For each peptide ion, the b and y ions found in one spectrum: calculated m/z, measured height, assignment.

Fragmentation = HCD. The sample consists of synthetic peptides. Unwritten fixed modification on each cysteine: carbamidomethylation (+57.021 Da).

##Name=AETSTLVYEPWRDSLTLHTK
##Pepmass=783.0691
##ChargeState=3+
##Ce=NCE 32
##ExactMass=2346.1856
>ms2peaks
147.1128 Th, 9 y1;
201.0870 Th, 100 b2;
248.1605 Th, 25 y2;
302.1347 Th, 29 b3;
385.2194 Th, 46 y3;
389.1667 Th, 3 b4;
490.2144 Th, 4 b5;
498.3035 Th, 7 y4;
535.8013 Th, 2 y9(2+);
599.3511 Th, 7 y5;
603.2985 Th, 7 b6;
677.3673 Th, 42 y11(2+);
741.8886 Th, 20 y12(2+);
774.8701 Th, 3 b13(2+);
799.4672 Th, 12 y7;
823.4203 Th, 74 y13(2+);
872.9545 Th, 85 y14(2+);
929.4965 Th, 47 y15(2+);
980.0204 Th, 36 y16(2+);
1023.5364 Th, 28 y17(2+);
1050.5234 Th, 2 b18(2+);
1074.0602 Th, 37 y18(2+);
1353.7274 Th, 13 y11;
1645.8333 Th, 3 y13
END

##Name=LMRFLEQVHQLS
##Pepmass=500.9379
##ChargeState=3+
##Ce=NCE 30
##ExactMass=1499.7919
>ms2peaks
106.0499 Th, 42 y1;
110.0706 Th, 33 imm. H;
201.1201 Th, 3 b3(2+);
219.1339 Th, 9 y2;
245.1318 Th, 5 b2;
274.6543 Th, 3 b4(2+);
331.1964 Th, 5 b5(2+);
347.1925 Th, 11 y3;
356.1928 Th, 1 y6(2+);
395.7177 Th, 10 b6(2+);
401.2329 Th, 9 b3;
459.7469 Th, 8 b7(2+);
484.2514 Th, 22 y4;
509.2811 Th, 4 b8(2+);
548.3013 Th, 20 b4;
577.8106 Th, 57 b9(2+);
583.3198 Th, 14 y5;
628.8409 Th, 19 y10(2+);
641.8399 Th, 100 b10(2+);
661.3854 Th, 32 b5;
694.3612 Th, 37 y11(2+);
698.3819 Th, 12 b11(2+);
711.3784 Th, 12 y6;
790.4280 Th, 22 b6;
840.4210 Th, 7 y7;
918.4866 Th, 11 b7;
1017.5550 Th, 22 b8;
1154.6139 Th, 4 b9
END

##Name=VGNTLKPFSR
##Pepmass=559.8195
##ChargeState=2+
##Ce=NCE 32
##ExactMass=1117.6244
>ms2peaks
157.0972 Th, 4 b2;
175.1190 Th, 24 y1;
262.1510 Th, 3 y2;
271.1401 Th, 9 b3;
317.6872 Th, 1 y5(2+);
372.1878 Th, 11 b4;
374.2292 Th, 1 y6(2+);
409.2194 Th, 2 y3;
424.7531 Th, 8 y7(2+);
472.7636 Th, 6 b9(2+);
481.7745 Th, 16 y8(2+);
485.2718 Th, 5 b5;
506.2722 Th, 100 y4;
510.2853 Th, 49 y9(2+);
634.3671 Th, 47 y5;
747.4512 Th, 31 y6;
848.4988 Th, 12 y7;
944.5200 Th, 1 b9;
962.5418 Th, 5 y8;
1019.5632 Th, 6 y9
END

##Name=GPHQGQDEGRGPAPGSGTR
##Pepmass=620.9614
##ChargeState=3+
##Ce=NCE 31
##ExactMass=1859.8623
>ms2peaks
155.0815 Th, 3 b2;
175.1190 Th, 4 y1;
287.6508 Th, 2 y6(2+);
292.1404 Th, 20 b3;
420.1990 Th, 14 b4;
477.2205 Th, 3 b5;
506.7678 Th, 24 y11(2+);
531.7392 Th, 3 b10(2+);
571.2891 Th, 33 y12(2+);
574.2944 Th, 8 y6;
605.2791 Th, 5 b6;
628.8026 Th, 6 y13(2+);
644.2949 Th, 4 b13(2+);
692.8213 Th, 8 b14(2+);
692.8318 Th, 8 y14(2+);
720.3060 Th, 9 b7;
721.3320 Th, 100 b15(2+);
721.3426 Th, 100 y15(2+);
742.3842 Th, 3 y8;
785.3718 Th, 70 y16(2+);
799.4057 Th, 6 y9;
853.9013 Th, 35 y17(2+)
END

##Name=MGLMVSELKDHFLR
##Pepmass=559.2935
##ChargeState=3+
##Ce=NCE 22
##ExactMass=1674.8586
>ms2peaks
175.1190 Th, 1 y1;
189.0692 Th, 23 b2;
286.6688 Th, 2 y4(2+);
288.2030 Th, 1 y2;
302.1533 Th, 29 b3;
344.1823 Th, 1 y5(2+);
408.2298 Th, 2 y6(2+);
433.1938 Th, 6 b4;
435.2714 Th, 2 y3;
464.7718 Th, 6 y7(2+);
529.2931 Th, 4 y8(2+);
532.2622 Th, 5 b5;
552.7750 Th, 1 b10(2+);
572.3303 Th, 3 y4;
572.8091 Th, 46 y9(2+);
619.2942 Th, 1 b6;
621.3045 Th, 1 b11(2+);
622.3433 Th, 56 y10(2+);
687.3573 Th, 3 y5;
687.8635 Th, 70 y11(2+);
694.8387 Th, 1 b12(2+);
744.4056 Th, 27 y12(2+);
748.3368 Th, 1 b7;
751.3807 Th, 1 b13(2+);
772.9163 Th, 100 y13(2+);
815.4523 Th, 1 y6;
928.5363 Th, 1 y7;
1057.5789 Th, 1 y8;
1104.5427 Th, 1 b10;
1144.6110 Th, 1 y9
END

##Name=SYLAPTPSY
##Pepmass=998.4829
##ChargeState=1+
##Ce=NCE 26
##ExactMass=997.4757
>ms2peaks
182.0812 Th, 1 y1;
251.1026 Th, 9 b2;
269.1132 Th, 2 y2;
364.1867 Th, 32 b3;
366.1660 Th, 100 y3;
435.2238 Th, 24 b4;
467.2137 Th, 6 y4;
532.2766 Th, 4 b5;
564.2664 Th, 91 y5;
633.3243 Th, 13 b6;
635.3035 Th, 26 y6;
730.3770 Th, 1 b7;
748.3876 Th, 4 y7;
817.4091 Th, 2 b8;
911.4509 Th, 1 y8
END

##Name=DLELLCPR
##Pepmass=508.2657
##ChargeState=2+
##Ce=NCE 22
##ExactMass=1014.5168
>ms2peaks
175.1190 Th, 1 y1;
229.1183 Th, 74 b2;
272.1717 Th, 34 y2;
273.1469 Th, 3 y4(2+);
329.6889 Th, 2 y5(2+);
358.1609 Th, 69 b3;
394.2102 Th, 15 y6(2+);
432.2024 Th, 70 y3;
450.7522 Th, 3 y7(2+);
471.2449 Th, 39 b4;
545.2864 Th, 99 y4;
584.3290 Th, 15 b5;
658.3705 Th, 94 y5;
744.3597 Th, 4 b6;
787.4131 Th, 100 y6
END

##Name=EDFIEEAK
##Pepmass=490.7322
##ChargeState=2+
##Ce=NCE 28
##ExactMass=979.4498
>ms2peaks
147.1128 Th, 22 y1;
218.1499 Th, 18 y2;
245.0768 Th, 14 b2;
295.1632 Th, 3 y5(2+);
347.1925 Th, 21 y3;
368.6974 Th, 15 y6(2+);
476.2351 Th, 100 y4;
589.3192 Th, 59 y5;
736.3876 Th, 31 y6;
851.4146 Th, 7 y7
END

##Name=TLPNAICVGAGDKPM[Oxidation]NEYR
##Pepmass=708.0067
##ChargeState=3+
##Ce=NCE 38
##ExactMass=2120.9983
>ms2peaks
175.1190 Th, 51 y1;
215.1390 Th, 42 b2;
338.1823 Th, 83 y2;
413.1816 Th, 9 y6(2+);
477.2291 Th, 23 y7(2+);
581.2678 Th, 8 y4;
627.2826 Th, 56 y11(2+);
676.8168 Th, 26 y12(2+);
756.8322 Th, 27 y13(2+);
813.3741 Th, 21 y14(2+);
825.3560 Th, 100 y6;
848.8927 Th, 12 y15(2+);
953.4509 Th, 41 y7;
954.4406 Th, 25 y17(2+);
1068.4779 Th, 8 y8;
1125.4994 Th, 25 y9;
1253.5579 Th, 42 y11
END

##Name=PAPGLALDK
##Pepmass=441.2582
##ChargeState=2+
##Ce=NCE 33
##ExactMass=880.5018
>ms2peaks
147.1128 Th, 31 y1;
169.0972 Th, 62 b2;
262.1397 Th, 13 y2;
357.2133 Th, 84 y7(2+);
375.2238 Th, 13 y3;
446.2609 Th, 10 y4;
559.3450 Th, 5 y5;
616.3665 Th, 30 y6;
713.4192 Th, 100 y7;
784.4564 Th, 17 y8
END

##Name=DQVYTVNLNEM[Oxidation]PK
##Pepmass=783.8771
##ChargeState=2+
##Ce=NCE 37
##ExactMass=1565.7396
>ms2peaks
147.1128 Th, 2 y1;
244.0928 Th, 100 b2;
244.1656 Th, 12 y2;
343.1612 Th, 17 b3;
391.2010 Th, 7 y3;
506.2245 Th, 1 b4;
520.2436 Th, 3 y4;
607.2722 Th, 1 b5;
634.2865 Th, 5 y5;
706.3406 Th, 1 b6;
726.3636 Th, 1 y12(2+);
747.3705 Th, 3 y6;
861.4135 Th, 5 y7;
933.4677 Th, 1 b8;
960.4819 Th, 3 y8;
1061.5295 Th, 4 y9;
1224.5929 Th, 3 y10;
1323.6613 Th, 1 y11
END

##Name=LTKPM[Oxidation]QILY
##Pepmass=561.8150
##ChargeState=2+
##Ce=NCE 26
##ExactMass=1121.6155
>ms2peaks
182.0812 Th, 76 y1;
215.1390 Th, 15 b2;
295.1652 Th, 47 y2;
358.1940 Th, 19 b6(2+);
414.7360 Th, 49 b7(2+);
471.2781 Th, 25 b8(2+);
715.3807 Th, 32 b6;
780.3961 Th, 17 y6;
828.4648 Th, 100 b7;
908.4910 Th, 18 y7;
941.5488 Th, 58 b8;
1009.5387 Th, 10 y8
END